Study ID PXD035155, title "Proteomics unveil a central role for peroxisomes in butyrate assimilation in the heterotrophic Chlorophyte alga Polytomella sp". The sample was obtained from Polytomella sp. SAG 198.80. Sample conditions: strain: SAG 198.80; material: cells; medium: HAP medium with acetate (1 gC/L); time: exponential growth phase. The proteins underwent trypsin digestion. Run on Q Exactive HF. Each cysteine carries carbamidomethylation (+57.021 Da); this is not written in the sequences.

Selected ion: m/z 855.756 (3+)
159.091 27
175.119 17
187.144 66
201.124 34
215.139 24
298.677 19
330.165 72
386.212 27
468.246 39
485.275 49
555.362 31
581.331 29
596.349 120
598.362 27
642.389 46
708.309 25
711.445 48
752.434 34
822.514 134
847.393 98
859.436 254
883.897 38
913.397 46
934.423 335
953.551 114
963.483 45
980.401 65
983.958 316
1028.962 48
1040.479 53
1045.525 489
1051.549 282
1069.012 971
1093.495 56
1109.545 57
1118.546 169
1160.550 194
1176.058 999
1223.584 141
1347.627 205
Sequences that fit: {"TIDVGLVTAQQAWDWGCSGPILR with a sodium ion in place of a proton (+21.982 Da) (unlocalised)": "90%"}
From protein: NADH dehydrogenase subunit 7 (PPAR00522_LOCUS17331, A0A7S0VKR5) | Location: 269-291 | Observed mass: 2564.246 Da
Peak labels:
159.091 27 Imm-W
175.119 17 y(1)+
187.144 66 a(2)+
201.124 34 int. VT
215.139 24 b(2)+
298.677 19 unknown
330.165 72 b(3)+
386.212 27 unknown
468.246 39 b(5)-H2O+
485.275 49 unknown
555.362 31 y(5)+
581.331 29 b(6)-H2O+
596.349 120 unknown
598.362 27 unknown
642.389 46 y(6)+
708.309 25 unknown
711.445 48 unknown
752.434 34 unknown
822.514 134 unknown
847.393 98 unknown
859.436 254 y(8)+
883.897 38 y(15)++
913.397 46 unknown
934.423 335 y(16)++
953.551 114 unknown
963.483 45 unknown
980.401 65 unknown
983.958 316 y(17)++
1028.962 48 unknown
1040.479 53 unknown
1045.525 489 y(9)+
1051.549 282 unknown
1069.012 971 y(19)++
1093.495 56 unknown
1109.545 57 y(20)-H2O++
1118.546 169 y(20)++
1160.550 194 unknown
1176.058 999 y(21)++
1223.584 141 y(22)-H2O++
1347.627 205 unknown